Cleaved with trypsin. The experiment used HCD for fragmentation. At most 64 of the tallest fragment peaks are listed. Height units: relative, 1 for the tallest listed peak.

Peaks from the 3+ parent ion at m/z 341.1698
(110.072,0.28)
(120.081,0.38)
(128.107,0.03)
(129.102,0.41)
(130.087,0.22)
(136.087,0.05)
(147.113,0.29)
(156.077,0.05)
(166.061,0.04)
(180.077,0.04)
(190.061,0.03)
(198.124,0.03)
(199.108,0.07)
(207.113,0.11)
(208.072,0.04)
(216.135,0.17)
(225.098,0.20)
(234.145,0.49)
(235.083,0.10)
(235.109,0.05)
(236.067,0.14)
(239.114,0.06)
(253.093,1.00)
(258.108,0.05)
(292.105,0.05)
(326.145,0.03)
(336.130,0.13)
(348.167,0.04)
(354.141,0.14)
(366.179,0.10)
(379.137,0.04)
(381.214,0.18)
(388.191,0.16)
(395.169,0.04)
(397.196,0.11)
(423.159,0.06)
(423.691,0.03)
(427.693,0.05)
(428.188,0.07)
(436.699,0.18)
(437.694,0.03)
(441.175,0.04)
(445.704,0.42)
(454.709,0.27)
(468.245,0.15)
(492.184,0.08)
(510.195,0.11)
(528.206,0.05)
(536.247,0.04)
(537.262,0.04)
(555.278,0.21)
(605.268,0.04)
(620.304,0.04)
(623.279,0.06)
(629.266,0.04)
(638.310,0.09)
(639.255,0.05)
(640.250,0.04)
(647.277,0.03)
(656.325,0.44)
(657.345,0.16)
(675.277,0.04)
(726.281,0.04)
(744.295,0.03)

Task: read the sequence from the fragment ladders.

Neutral mass 1020.488 Da (precursor m/z 341.1698, 3+).

y series | from C-terminus | start H2O + H+ (19.018):
y1 147.113: +128.095 = K
y2 234.145: +87.032 = S
y3 381.214: +147.069 = F
y4 468.245: +87.031 = S
y5 555.278: +87.033 = S
y6 656.325: +101.047 = T
How far from the last y ion to MH+? 365.17 = residues not identified by this step

From these steps alone: [gap 365.17]TSSFSK.

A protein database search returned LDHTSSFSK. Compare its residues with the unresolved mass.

- LDH: calculated 365.170, observed 365.17
The peptide's calculated mass is 1020.488 Da.

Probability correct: 0.99
Annotated peaks: 110.07: imm. H; 120.08: imm. F; 129.10: y1-H2O; 130.09: y1-NH3; 147.11: y1; 207.11: internal SF-CO; 216.14: y2-H2O; 225.10: internal DH-CO; 234.15: y2; 235.11: internal SF; 239.11: internal HT; 253.09: internal DH; 326.15: internal HTS; 336.13: internal DHT-H2O; 348.17: b3-H2O; 354.14: internal DHT; 366.18: b3; 381.21: y3; 388.19: y7-H2O(2+); 397.20: y7(2+); 441.18: internal DHTS; 445.70: y8-H2O(2+); 454.71: y8(2+); 468.25: y4; 536.25: b5-H2O; 537.26: y5-H2O; 555.28: y5; 623.28: b6-H2O; 638.31: y6-H2O; 656.33: y6